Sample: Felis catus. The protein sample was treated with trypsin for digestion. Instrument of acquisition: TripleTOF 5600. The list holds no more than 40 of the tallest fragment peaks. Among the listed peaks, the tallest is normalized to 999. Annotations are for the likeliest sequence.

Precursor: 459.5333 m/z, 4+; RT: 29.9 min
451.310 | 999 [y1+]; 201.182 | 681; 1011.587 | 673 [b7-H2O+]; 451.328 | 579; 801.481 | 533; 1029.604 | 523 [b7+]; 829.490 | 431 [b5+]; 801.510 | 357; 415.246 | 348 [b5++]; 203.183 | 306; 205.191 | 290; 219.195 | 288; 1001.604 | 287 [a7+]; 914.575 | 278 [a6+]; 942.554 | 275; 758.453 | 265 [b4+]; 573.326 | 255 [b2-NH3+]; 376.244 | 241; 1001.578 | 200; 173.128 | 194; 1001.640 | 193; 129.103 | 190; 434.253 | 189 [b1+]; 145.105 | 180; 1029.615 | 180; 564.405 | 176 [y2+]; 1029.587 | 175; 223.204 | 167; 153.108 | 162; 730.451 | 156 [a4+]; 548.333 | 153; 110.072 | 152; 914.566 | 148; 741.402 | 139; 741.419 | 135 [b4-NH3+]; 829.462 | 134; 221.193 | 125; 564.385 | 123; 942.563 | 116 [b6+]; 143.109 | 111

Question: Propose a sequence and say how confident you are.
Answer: [iTRAQ8plex]-ERPAAISIEIK[iTRAQ8plex] (firm)

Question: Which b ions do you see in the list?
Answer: b1, b4, b5, b6 and b7.

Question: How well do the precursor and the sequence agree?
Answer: That is an error of -5.3 ppm, since the calculated m/z is 459.5357.